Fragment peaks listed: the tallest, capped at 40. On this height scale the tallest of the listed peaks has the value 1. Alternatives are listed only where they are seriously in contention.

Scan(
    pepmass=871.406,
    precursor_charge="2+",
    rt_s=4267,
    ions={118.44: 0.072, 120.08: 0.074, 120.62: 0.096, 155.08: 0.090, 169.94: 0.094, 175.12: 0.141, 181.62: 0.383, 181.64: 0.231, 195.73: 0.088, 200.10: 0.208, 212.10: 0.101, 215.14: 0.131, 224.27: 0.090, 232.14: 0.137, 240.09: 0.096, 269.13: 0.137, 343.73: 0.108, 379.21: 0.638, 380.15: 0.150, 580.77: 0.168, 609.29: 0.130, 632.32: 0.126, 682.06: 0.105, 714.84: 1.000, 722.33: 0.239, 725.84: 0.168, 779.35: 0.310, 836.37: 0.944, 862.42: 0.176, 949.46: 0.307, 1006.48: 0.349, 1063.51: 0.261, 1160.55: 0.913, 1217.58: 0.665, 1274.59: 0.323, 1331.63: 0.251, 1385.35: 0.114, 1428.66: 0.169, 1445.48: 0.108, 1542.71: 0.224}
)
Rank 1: AQGGPGGGPGGLGGPMDFGR [confident, 99%]
Chemical formula: C73H112N24O24S
Monoisotopic mass: 1740.8002 Da
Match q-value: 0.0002
Fragment assignments:
- imm(F), 120.08
- internal-GP, 155.08
- y1, 175.12
- b2, 200.10
- y2, 232.14
- b3-NH3, 240.09
- internal-GGPG, 269.13
- y3, 379.21
- y12^2, 580.77
- y13^2, 609.29
- y16^2, 714.84
- y6, 722.33
- y7, 779.35
- y8, 836.37
- y9, 949.46
- y10, 1006.48
- y11, 1063.51
- y12, 1160.55
- y13, 1217.58
- y14, 1274.59
- y15, 1331.63
- y16, 1428.66
- y18, 1542.71

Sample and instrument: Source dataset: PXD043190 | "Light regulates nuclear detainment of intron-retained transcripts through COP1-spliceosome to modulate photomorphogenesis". The sample comes from Arabidopsis thaliana. Sample details: genotype: DCS3 overexpression (HA tag); treatment: immunoprecipitation bait DCS3 (HA tag). Proteins were subjected to digestion with trypsin. Acquisition: HCD on Orbitrap Fusion.